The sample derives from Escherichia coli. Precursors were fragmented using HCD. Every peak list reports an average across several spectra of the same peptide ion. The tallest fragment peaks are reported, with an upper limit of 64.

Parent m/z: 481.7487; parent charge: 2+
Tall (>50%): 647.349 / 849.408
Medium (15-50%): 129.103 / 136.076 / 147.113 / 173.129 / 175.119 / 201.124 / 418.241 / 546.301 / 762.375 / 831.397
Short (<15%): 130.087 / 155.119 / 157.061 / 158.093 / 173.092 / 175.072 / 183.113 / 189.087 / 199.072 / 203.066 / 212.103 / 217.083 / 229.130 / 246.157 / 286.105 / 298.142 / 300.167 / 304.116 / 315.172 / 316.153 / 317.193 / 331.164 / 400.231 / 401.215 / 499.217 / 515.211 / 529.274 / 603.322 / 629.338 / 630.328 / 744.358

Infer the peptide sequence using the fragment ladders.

With a charge of 2+, the precursor at m/z 481.7487 amounts to 961.483 Da as a neutral molecule.

y ions, from the C-terminus, starting at water plus a proton (19.018):
y1 175.119: +156.101 = R
y2 246.157: +71.038 = A
y3 317.193: +71.036 = A
y4 418.241: +101.048 = T
y5 546.301: +128.060 = Q
y6 647.349: +101.048 = T
y7 762.375: +115.026 = D
y8 849.408: +87.033 = S
Between the last y ion and the whole peptide (MH+): 113.08 = L/I

b series, reading in from the N-terminus, initial value a proton (1.007):
b2 201.124: +200.117 = a gap consistent with L/I + S, or T + V
b3 316.153: +115.029 = D

Calculated mass 961.483 Da; matched peptide ISDTQTAAR. The masses do not tell L from I, so that choice is not read from the ladders.

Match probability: 99%
Peaks accounted for: y1 at 175.12; y2 at 246.16; y3 at 317.19; y4 at 418.24; y5 at 546.30; y6 at 647.35; y7 at 762.38; y8 at 849.41; b2 at 201.12; b3 at 316.15; y1-NH3 at 158.09; y2-NH3 at 229.13; y3-NH3 at 300.17; y4-H2O at 400.23; y4-NH3 at 401.22; y5-NH3 at 529.27; y6-H2O at 629.34; y6-NH3 at 630.33; y6-H2O^2 at 315.17; y7-H2O at 744.36; y8-H2O at 831.40; b2-H2O at 183.11; b3-H2O at 298.14; a2 at 173.13; int(TA) at 173.09; int(SD-CO) at 175.07; int(DT-CO) at 189.09; int(DT-H2O) at 199.07; int(SD) at 203.07; int(DT) at 217.08; int(SDT-H2O) at 286.11; int(SDT) at 304.12; int(TQT) at 331.16